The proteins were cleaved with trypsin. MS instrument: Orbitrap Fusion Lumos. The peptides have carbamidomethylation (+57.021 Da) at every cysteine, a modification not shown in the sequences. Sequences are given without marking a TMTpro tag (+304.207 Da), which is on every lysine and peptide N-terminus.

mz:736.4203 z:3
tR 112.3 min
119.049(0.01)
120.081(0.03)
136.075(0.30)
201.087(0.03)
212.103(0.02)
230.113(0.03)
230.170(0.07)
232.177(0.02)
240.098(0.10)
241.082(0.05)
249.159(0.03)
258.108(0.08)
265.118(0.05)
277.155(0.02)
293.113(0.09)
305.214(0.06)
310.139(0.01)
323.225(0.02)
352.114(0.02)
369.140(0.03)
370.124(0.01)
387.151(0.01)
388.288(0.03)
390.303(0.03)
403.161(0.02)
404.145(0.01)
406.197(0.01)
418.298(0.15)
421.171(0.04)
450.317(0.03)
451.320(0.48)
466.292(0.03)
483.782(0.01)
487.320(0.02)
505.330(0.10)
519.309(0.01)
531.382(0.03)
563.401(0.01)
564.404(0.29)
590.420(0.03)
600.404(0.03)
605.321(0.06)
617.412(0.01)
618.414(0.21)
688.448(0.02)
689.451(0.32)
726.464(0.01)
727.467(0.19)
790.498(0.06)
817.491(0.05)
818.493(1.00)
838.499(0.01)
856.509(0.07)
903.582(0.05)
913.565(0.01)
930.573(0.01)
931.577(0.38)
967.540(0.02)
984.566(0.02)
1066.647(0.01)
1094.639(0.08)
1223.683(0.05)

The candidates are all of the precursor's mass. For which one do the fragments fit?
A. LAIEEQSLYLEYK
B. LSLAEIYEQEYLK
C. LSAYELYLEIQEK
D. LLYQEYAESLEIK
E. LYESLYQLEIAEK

B, that is, LSLAEIYEQEYLK. Match counts for b and y ions: 3 for A, 13 for B, 3 for C, 4 for D and 2 for E.

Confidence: very strong, 99%
Assigned peaks:
136.075,immonium Y
201.087,internal AE
230.113,internal EQ-CO
240.098,internal EQ-H2O
249.159,internal IY-CO
258.108,internal EQ
265.118,internal YE-CO
277.155,internal IY
293.113,internal YE
305.214,whole tag
369.140,internal EQE-H2O
387.151,internal EQE
390.303,a1
403.161,internal YEQ-H2O
406.197,internal EIY
418.298,b1
421.171,internal YEQ
451.320,y1
483.782,y5-H2O++
487.320,b2-H2O
505.330,b2
564.404,y2
590.420,a3
600.404,b3-H2O
618.414,b3
689.451,b4
727.467,y3
790.498,a5
818.493,b5
838.499,y4-H2O
856.509,y4
903.582,a6
913.565,b6-H2O
931.577,b6
967.540,y5-NH3
984.566,y5
1066.647,a7
1094.639,b7
1223.683,b8